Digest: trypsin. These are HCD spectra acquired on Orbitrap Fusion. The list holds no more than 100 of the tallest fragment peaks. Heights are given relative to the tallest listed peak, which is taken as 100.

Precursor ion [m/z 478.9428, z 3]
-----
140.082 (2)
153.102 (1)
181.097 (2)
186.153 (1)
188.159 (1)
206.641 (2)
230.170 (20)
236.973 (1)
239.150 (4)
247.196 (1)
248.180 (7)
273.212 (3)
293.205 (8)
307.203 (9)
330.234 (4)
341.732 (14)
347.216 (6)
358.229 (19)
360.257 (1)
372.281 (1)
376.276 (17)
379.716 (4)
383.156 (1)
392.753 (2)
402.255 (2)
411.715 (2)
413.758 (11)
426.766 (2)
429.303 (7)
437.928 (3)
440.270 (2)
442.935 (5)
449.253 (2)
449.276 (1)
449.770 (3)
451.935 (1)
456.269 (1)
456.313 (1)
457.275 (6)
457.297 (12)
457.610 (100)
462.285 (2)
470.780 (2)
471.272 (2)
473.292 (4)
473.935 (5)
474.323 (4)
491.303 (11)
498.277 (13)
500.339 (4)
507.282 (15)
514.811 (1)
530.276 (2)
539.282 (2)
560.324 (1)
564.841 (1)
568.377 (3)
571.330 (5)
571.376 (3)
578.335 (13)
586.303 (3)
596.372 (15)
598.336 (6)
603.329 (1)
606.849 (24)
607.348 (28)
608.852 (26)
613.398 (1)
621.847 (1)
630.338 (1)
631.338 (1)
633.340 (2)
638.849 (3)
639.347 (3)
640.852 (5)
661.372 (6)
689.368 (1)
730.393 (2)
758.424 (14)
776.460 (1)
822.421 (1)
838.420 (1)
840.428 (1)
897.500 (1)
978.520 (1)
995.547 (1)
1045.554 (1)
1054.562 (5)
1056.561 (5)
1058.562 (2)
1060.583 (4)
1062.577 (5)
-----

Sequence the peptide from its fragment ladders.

Precursor m/z 478.9428 at 3+ works out to 1433.807 Da neutral mass.

Here is the y series, read from the C-terminus and starting from water plus a proton (19.018):
y1 376.276: +357.258 = K(+229.16)
y2 491.303: +115.027 = D
y3 578.335: +87.032 = S
y5 822.421: +244.086 = possibly D + E, or M(+15.99) + P
y6 978.520: +156.099 = R
From the last y ion to the intact peptide (MH+): 456.29 = possibly A + R, or L/I + N, or Q + V, after taking off the terminal +229.16

b series (read from the N-terminus; start 1.007, a proton):
b1 358.229: +357.222 = Q with the terminal +229.16
b2 457.297: +99.068 = V
b3 613.398: +156.101 = R

Combined: [TMT6plex]-QVR{244.086}SDK[TMT6plex]. These steps give only the mass of each gap.

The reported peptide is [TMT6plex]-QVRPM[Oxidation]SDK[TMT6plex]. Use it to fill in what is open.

The gap of 244.086 is PM[Oxidation], calculated 244.088.
Whole peptide: calculated 1433.807 Da, measured 1433.807.

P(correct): 99%
Annotated peaks:
mz,ion
376.276,y1
491.303,y2
578.335,y3
822.421,y5
411.715,y5²⁺
978.520,y6
358.229,b1
457.297,b2
613.398,b3
307.203,b3²⁺
530.276,b7²⁺
473.292,y2-H2O
560.324,y3-H2O
661.372,y4-CH4SO
758.424,y5-CH4SO
379.716,y5-CH4SO²⁺
440.270,b2-NH3
596.372,b3-NH3
347.216,b4-NH3²⁺
995.547,b7-CH4SO
330.234,a1
429.303,a2
457.610,precursor-CH4SO³⁺
230.170,cleaved tag